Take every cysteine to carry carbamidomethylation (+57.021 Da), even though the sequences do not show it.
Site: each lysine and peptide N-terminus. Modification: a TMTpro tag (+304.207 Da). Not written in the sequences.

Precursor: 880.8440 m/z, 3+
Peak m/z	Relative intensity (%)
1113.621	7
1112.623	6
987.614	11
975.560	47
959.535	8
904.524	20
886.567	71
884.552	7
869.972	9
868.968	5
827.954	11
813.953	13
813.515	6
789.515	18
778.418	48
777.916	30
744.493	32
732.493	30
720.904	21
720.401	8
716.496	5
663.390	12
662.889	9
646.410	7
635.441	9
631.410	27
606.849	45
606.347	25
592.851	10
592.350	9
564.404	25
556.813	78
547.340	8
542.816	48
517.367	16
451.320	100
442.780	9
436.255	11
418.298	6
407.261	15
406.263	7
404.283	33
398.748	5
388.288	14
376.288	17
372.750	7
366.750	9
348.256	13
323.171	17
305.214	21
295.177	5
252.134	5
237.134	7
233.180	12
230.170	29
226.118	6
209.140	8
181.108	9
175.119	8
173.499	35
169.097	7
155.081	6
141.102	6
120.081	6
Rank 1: VINICAHVLDDVTPGPAIK
P(correct): 0.90
Alternatives: -
Molecular formula: C106[13C]14H200N26[15N]4O33S | Share of listed intensity explained: 69% | Cleavages seen: 18 of 18 | Order taken from the database: none
Peak labels: 141.102 -> PA-CO internal | 155.081 -> PG internal | 169.097 -> PA internal | 209.140 -> HV-CO internal | 226.118 -> GPA internal | 237.134 -> HV internal | 252.134 -> PGP internal | 305.214 -> whole tag | 323.171 -> PGPA internal | 366.750 -> y4++ | 376.288 -> a1 | 404.283 -> b1 | 436.255 -> PGPAI internal | 451.320 -> y1 | 517.367 -> b2 | 556.813 -> b7++ | 564.404 -> y2 | 592.350 -> y9-H2O++ | 592.851 -> y9-NH3++ | 606.347 -> b8++ | 631.410 -> b3 | 635.441 -> y3 | 662.889 -> b9++ | 663.390 -> b9++ isotope | 716.496 -> a4 | 720.401 -> b10++ | 732.493 -> y4 | 744.493 -> b4 | 777.916 -> b11++ | 778.418 -> b11++ isotope | 789.515 -> y5 | 868.968 -> b13-H2O++ | 886.567 -> y6 | 904.524 -> b5 | 975.560 -> b6 | 987.614 -> y7 | 1112.623 -> b7 | 1113.621 -> b7 isotope

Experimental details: Material from Rattus norvegicus was analysed. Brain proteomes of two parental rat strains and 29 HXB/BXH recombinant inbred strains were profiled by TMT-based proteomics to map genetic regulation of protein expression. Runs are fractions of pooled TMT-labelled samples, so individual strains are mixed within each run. The sample: material: whole brain. The digestion used trypsin. MS instrument: Orbitrap Fusion | fragmentation: HCD.